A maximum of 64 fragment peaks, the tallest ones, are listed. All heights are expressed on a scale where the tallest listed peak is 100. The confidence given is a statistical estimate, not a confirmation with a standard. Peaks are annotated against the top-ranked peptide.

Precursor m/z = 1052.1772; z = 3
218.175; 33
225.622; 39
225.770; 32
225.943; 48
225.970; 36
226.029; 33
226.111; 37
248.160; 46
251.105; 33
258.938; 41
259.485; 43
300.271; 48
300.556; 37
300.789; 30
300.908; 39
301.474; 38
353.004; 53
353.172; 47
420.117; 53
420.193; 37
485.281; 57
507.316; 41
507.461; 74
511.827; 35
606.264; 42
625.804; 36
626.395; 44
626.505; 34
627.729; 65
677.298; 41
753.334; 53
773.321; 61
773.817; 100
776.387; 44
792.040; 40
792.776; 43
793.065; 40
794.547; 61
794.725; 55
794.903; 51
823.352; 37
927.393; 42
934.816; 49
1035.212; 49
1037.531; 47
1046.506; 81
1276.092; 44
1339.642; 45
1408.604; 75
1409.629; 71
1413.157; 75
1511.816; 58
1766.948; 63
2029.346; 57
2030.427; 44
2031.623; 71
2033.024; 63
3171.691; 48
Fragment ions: 248.160 is y2 +TK, 485.281 is y8++, 606.264 is b5, 677.298 is b6 +A, 1408.604 is b13, 773.321 is b14++ +H, 1046.506 is p-NH3+++, 773.817 is b14++ iso1
Candidates:
#1 (pyro)-QQTQHAVEGDCDIHVLKQDGQFSVLFTK (low)

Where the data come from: Material from Homo sapiens was analysed. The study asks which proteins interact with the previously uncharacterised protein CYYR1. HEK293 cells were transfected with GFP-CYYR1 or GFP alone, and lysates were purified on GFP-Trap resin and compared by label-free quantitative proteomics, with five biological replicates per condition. Conditions of this sample: strain: HEK293; material: cell lysate; extract: GFP-Trap affinity pull-down. The protein sample was treated with trypsin for digestion. Setup: Q Exactive HF-X, HCD.